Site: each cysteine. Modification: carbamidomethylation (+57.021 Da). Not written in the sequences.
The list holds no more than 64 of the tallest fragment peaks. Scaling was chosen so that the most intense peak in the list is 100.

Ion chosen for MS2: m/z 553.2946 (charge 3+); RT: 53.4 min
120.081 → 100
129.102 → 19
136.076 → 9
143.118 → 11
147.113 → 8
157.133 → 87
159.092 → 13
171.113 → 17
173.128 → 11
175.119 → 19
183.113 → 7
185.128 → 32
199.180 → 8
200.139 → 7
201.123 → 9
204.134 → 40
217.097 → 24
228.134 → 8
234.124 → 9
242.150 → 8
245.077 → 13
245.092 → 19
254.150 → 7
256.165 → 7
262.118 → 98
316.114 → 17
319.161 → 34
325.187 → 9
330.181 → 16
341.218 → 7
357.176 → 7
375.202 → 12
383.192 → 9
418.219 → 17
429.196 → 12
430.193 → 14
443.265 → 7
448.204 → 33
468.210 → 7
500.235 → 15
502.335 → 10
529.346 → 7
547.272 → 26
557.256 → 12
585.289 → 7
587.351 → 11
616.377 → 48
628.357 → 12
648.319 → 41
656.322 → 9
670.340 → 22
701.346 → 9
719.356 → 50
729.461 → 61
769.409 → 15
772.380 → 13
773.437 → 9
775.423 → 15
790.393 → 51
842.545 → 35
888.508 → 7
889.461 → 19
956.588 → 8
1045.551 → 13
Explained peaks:
147.113,y1 +K
204.134,y2 +G
319.161,y3 +D
448.204,y4 +E
547.272,y5 +V
648.319,y6 +T
719.356,y7 +A
790.393,y8 +A
889.461,y9 +V
1045.551,y11 +GV
185.128,b2 +AI
429.196,b4 +ED
500.235,b5 +A
670.340,b7 +IG
769.409,b8 +V
129.102,y1-H2O
430.193,y4-H2O
701.346,y7-H2O
772.380,y8-H2O
157.133,a2
143.118,internal-IG-CO
171.113,internal-IG
173.128,internal-TV-CO
183.113,internal-TV-H2O
201.123,internal-TV
242.150,internal-AIG
245.077,internal-ED
256.165,internal-GVV
316.114,internal-EDA
341.218,internal-AIGV
357.176,internal-DAIG
Best match: AIEDAIGVVAATVEDGK, probability 99%
Mods: none
Calculated mass: 1656.8570 Da
Precursor mass error: +3.0 ppm
Share of listed intensity explained: 51%
Source protein: Thermosome subunit beta (thsB, O26885)
Position in protein: 383-399
Stretches of unproven order: A1-I2, E3-D4
Probably mixed in: FNILNTILR [z=2] - y1 175.119, b2 262.118, b3 375.202, y4 502.335, y5 616.377, y6 729.461, y7 842.545, y8 956.588

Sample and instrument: Digestion was done with trypsin. How were the spectra acquired? On Q Exactive, using HCD.